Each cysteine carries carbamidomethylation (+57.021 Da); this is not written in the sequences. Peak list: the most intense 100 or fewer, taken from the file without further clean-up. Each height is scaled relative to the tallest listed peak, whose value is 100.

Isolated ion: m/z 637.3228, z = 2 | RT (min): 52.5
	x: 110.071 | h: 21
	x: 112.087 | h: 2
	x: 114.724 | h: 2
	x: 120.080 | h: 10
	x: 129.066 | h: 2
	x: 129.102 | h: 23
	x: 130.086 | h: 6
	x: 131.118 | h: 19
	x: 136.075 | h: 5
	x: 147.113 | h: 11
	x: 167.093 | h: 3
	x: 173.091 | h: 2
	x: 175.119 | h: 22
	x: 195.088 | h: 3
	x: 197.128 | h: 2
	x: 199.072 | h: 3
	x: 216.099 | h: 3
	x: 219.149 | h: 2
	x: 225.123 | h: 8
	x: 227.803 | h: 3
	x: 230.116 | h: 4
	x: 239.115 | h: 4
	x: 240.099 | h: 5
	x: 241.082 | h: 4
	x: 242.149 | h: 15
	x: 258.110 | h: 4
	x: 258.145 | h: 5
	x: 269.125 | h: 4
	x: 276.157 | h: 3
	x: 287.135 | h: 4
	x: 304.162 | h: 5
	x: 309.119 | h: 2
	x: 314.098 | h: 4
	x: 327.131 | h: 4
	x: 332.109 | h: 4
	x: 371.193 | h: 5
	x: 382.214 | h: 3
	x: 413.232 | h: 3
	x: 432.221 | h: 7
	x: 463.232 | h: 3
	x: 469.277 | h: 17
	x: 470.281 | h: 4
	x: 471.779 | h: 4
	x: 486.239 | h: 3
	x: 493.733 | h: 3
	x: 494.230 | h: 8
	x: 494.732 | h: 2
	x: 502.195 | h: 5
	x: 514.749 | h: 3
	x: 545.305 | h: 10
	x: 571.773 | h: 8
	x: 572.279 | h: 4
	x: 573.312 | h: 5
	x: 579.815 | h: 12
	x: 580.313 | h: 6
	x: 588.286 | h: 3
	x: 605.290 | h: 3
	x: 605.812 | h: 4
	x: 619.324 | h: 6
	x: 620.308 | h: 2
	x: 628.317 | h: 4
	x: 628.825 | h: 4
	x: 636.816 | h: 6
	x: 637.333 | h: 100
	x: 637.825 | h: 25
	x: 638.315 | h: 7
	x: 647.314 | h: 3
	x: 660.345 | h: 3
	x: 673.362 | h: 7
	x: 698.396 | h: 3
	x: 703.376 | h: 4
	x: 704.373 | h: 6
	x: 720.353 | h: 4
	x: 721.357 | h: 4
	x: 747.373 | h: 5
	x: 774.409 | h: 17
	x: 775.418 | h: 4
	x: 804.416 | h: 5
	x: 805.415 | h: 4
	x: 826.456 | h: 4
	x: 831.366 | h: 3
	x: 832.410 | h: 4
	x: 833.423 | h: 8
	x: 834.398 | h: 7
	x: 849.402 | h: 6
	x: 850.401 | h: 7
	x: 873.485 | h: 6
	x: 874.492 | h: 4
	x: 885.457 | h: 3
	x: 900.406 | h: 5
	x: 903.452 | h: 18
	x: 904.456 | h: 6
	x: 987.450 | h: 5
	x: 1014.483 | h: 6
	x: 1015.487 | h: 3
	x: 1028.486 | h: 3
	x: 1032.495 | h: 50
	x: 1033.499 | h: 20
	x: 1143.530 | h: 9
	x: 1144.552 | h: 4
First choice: LQEETQLQER
ID confidence: confident
Molecular formula: C52H88N16O21; Calculated monoisotopic mass: 1272.6310 Da; Share of listed intensity explained: 31%; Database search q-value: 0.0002
Assigned peaks: 175.119 y1, 304.162 y2, 432.221 y3, 545.305 y4, 673.362 y5, 774.409 y6, 903.452 y7, 1032.495 y8, 242.149 b2, 371.193 b3, 287.135 y2-NH3, 1014.483 y8-H2O, 1143.530 y9-NH3, 571.773 y9-H2O^2, 225.123 b2-NH3, 628.317 precursor-H2O^2, 112.087 imm R-NH3, 572.279 y9-H2O^2+i, 775.418 y6+i, 904.456 y7+i, 1015.487 y8-H2O+i, 1033.499 y8+i

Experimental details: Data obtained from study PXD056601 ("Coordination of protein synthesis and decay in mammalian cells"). Taxon: Mus musculus. FASP digestion (TCEP reduction, iodoacetamide alkylation, trypsin/LysC), C18 StageTip desalting; nanoLC on 50 cm C18 column, 150 min gradient, Orbitrap Exploris 480, data-dependent HCD acquisition, label-free quantification. Protease: trypsin. Which instrument and fragmentation? Orbitrap Exploris 480 and HCD.